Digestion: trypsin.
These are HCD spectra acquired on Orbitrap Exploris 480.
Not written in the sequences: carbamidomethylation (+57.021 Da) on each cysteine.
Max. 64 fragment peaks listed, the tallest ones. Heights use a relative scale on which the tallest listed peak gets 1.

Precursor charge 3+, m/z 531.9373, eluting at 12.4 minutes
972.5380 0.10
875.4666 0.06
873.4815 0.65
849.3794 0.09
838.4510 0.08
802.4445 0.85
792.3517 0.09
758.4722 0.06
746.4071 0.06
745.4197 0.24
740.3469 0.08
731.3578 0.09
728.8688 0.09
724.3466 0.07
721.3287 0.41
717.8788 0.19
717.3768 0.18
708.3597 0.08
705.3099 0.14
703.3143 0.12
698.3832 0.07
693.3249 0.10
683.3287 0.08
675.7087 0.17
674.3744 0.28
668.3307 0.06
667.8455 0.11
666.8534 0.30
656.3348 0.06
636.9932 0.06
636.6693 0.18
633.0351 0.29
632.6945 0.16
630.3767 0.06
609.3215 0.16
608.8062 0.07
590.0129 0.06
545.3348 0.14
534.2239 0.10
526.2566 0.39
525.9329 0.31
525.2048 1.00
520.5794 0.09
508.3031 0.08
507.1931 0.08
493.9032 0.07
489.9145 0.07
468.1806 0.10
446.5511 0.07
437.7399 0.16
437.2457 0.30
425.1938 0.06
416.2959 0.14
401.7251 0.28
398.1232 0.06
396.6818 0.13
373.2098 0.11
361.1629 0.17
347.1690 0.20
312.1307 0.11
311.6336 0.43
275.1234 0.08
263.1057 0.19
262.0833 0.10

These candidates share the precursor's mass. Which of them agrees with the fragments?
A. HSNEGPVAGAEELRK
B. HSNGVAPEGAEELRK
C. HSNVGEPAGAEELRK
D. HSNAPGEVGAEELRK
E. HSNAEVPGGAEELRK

A.

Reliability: 99%
Identified fragments: b5 525.2048, y7 802.4445, y8 873.4815, b6^2 311.6336, b7 721.3287, prec-17^3 526.2566, prec-18^3 525.9329, y8^2 437.2457, y7^2 401.7251, y5 674.3744, y6 745.4197, b5^2 263.1057, b7^2 361.1629, y3 416.2959, y4 545.3348, b8^2 396.6818, b7-18 703.3143, y6^2 373.2098, b4 468.1806, a7 693.3249, y9 972.5380, b9 849.3794, y14^2 728.8688, b8 792.3517, b5-18 507.1931, b14^2 724.3466, b9^2 425.1938